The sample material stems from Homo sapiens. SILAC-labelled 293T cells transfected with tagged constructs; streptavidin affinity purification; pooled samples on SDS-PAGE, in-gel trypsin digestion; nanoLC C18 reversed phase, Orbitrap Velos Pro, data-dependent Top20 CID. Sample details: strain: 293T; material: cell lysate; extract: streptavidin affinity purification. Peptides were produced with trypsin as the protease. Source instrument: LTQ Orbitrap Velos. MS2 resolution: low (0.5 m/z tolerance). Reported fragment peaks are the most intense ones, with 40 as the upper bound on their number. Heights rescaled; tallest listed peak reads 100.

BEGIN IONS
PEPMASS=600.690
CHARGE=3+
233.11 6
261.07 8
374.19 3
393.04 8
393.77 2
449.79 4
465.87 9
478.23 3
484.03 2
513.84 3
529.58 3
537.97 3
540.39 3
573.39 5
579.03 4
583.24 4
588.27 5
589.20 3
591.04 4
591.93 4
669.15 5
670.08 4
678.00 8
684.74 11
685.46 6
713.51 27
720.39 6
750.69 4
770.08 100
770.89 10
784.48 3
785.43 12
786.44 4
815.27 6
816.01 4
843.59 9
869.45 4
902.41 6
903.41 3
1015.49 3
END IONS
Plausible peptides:
#1 GIEK(+4.03)PPFELPDFIK(+4.03)R(+6.02) | 0.98
Modified residues: a SILAC label on K4, a SILAC label on K14 and a heavy SILAC label on R15
Elemental formula: C79[13C]6H124[2H]8N20O22
Intensity explained: 16%
Protein's organism: Homo sapiens
Stretches of unproven order: G1-K4, P5-E8, P10-D11, F12-R15
Fragment ions: y6 = 785.43, y11++ = 684.74, b8 = 902.41, y4 = 573.39, y6 13C = 786.44, y7++ = 449.79, b9 = 1015.49, b8 13C = 903.41